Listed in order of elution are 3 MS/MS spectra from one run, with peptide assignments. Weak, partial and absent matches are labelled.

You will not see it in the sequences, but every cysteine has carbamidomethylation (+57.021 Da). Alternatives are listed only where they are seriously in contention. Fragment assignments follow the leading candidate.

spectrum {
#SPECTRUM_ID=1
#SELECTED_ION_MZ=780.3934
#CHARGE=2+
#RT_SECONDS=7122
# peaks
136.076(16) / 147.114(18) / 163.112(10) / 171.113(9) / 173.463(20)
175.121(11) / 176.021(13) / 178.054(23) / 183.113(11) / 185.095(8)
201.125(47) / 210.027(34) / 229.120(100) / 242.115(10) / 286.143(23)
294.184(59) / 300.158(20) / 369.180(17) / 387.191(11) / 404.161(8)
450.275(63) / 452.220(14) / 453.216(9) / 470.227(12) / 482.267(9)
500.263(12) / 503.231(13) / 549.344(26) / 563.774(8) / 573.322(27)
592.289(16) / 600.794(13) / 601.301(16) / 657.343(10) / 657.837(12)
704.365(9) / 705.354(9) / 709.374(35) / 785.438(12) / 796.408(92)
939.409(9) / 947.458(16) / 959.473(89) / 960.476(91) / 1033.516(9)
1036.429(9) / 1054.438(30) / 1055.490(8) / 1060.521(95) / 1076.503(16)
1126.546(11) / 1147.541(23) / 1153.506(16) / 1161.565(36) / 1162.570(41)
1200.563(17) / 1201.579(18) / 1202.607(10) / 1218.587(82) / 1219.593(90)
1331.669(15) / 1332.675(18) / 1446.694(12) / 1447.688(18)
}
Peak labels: 147.11: y1 | 294.18: y2 | 450.28: y4 | 549.34: y5 | 709.37: y6 | 796.41: y7 | 959.47: y8 | 1060.52: y9 | 1161.57: y10 | 1218.59: y11 | 1331.67: y12 | 1446.69: y13 | 229.12: b2 | 600.79: y11-H2O 2+ | 657.34: y12-H2O 2+ | 482.27: b5-H2O | 201.13: a2 | 171.11: LG internal | 286.14: DLG internal | 387.19: DLGT internal | 404.16: SCVG internal | 136.08: immonium Y | 601.30: y11-H2O 2+ isotope | 960.48: y8 isotope | 1162.57: y10 isotope | 1219.59: y11 isotope | 1332.68: y12 isotope | 1447.69: y13 isotope
Likeliest peptide: IDLGTTYSCVGVFK (prob. 99%)
Elemental formula: C70H110N16O22S; Mass error: +1.4 ppm; Intensity explained: 69%; Organism: Homo sapiens; Termini: one end was not made by the enzyme

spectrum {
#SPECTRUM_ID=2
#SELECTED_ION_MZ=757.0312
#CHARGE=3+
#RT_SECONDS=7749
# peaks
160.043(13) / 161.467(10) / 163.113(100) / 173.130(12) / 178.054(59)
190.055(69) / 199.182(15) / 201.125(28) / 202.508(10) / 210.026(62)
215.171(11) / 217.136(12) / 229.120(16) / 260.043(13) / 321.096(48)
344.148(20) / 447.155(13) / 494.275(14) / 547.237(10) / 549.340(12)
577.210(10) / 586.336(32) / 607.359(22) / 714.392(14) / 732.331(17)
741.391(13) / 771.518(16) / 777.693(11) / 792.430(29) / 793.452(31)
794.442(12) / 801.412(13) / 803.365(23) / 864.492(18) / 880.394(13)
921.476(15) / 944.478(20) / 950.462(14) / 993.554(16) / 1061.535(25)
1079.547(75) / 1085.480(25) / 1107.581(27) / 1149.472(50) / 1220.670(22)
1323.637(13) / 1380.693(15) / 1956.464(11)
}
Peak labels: 494.28: y4 | 607.36: y5 | 793.45: y7 | 864.49: y8 | 993.55: y9 | 1107.58: y10 | 1220.67: y11 | 1380.69: y12 | 229.12: b2 | 344.15: b3 | 201.13: a2
Likeliest peptide: VEDMAELTCLNEASVLHN(-17.03)LK (prob. 70%)

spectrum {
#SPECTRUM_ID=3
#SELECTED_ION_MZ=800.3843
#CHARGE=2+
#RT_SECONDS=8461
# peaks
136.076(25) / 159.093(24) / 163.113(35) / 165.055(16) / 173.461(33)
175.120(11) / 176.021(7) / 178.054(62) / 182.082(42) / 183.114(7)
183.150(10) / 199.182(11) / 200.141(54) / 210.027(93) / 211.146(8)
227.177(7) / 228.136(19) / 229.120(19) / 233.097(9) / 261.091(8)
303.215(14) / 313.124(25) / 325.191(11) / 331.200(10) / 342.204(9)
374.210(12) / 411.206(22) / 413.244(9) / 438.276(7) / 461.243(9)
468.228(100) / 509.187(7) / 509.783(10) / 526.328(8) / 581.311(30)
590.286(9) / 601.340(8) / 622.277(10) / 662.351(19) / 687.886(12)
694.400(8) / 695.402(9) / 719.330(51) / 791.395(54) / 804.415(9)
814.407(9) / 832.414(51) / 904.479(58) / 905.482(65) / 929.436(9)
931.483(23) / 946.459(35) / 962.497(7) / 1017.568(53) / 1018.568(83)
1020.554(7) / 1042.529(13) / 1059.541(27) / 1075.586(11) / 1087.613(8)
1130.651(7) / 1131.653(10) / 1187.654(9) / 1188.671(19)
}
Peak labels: 182.08: y1 | 313.12: y2 | 228.14: b2 | 325.19: b3 | 438.28: b4 | 601.34: b5 | 946.46: b8 | 1059.54: b9 | 929.44: b8-NH3 | 200.14: a2 | 342.20: EIV internal | 374.21: PIY internal | 461.24: PIYS internal | 590.29: PIYSE internal | 719.33: PIYSEE internal | 136.08: immonium Y
Likeliest peptide: NLPIYSEEIVEMY (prob. 99%)
Elemental formula: C73H110N14O24S; Mass error: +0.1 ppm; Intensity explained: 24%; Organism: Homo sapiens; Termini: one end was not made by the enzyme

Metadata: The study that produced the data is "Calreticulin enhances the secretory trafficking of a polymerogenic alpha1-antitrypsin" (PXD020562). Species: Homo sapiens. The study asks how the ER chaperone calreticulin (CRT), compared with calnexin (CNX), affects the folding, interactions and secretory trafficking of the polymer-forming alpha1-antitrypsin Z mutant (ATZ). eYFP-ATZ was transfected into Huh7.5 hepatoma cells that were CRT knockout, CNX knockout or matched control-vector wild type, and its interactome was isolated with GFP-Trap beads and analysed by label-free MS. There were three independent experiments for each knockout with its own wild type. The sample: strain: Huh7.5; material: hepatoma cells; treatment: transfected with eYFP-ATZ; extract: GFP-Trap pull-down of eYFP-ATZ. Proteins were cut into peptides with trypsin. The technique used to fragment the peptides was HCD.